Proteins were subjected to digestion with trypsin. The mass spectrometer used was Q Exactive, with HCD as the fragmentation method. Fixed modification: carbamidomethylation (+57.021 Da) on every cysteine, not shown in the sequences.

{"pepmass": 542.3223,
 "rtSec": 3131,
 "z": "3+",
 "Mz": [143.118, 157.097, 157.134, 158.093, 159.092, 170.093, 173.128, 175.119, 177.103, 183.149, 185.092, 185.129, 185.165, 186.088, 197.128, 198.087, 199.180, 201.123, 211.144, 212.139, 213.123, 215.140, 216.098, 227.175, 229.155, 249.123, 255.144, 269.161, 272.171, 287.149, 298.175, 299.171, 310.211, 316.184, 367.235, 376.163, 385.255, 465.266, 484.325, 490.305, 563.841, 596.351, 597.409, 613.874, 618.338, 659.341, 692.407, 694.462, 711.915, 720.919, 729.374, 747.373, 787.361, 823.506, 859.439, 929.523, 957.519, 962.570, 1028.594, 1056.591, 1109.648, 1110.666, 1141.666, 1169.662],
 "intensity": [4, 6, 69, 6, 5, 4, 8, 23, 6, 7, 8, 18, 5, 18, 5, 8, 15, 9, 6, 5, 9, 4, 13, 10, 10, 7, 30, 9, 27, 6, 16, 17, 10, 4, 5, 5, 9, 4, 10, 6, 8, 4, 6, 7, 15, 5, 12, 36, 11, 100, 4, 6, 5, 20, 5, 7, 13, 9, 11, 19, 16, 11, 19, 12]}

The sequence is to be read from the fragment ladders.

Taking the precursor at m/z 542.3223 with its charge of 3+, we get a neutral mass of 1623.945 Da.

For the y series, read from the C-terminus and start from water plus a proton (19.018):
y1 175.119: +156.101 = R
y2 272.171: +97.052 = P
y3 385.255: +113.084 = L/I
y4 484.325: +99.070 = V
y5 597.409: +113.084 = L/I
y6 694.462: +97.053 = P
y7 823.506: +129.044 = E
The gap from the last y ion to the whole peptide (MH+) is 801.45, which corresponds to a gap (residues unknown)

b fragments, read from the N-terminus, starting with one proton (1.007):
b2 185.129: +184.122 = possibly A + L/I (order not shown)
b ion 299.171: +114.042 = a mass that would fit N, or G + G

From b 299.171, y 823.506 and the neutral mass: 503.28 = a gap (residues unknown)

These singly charged ions give only part of the sequence: [184.122][114.042][503.28]EPLVLPR. Each L may be isoleucine.

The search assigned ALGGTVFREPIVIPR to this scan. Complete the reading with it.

AL weighs 184.121, for the gap of 184.122.
GG weighs 114.043, for the gap of 114.042.
TVFR weighs 503.286, for the gap of 503.28.
Its calculated mass is 1623.946 Da, and the precursor gives 1623.945.

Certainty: 0.99
Ions assigned:
157.13,a2
158.09,y1-NH3
173.13,TV-CO internal
175.12,y1
183.15,PI-CO internal
185.13,b2
198.09,GGT-H2O internal
201.12,TV internal
211.14,PI internal
216.10,GGT internal
255.14,y2-NH3
272.17,y2
299.17,b4
310.21,PIV internal
385.26,y3
484.33,y4
490.31,y8++
563.84,y9++
597.41,y5
692.41,y12++
694.46,y6
711.92,y13-H2O++
720.92,y13++
823.51,y7
962.57,y8-NH3
1109.65,y9-NH3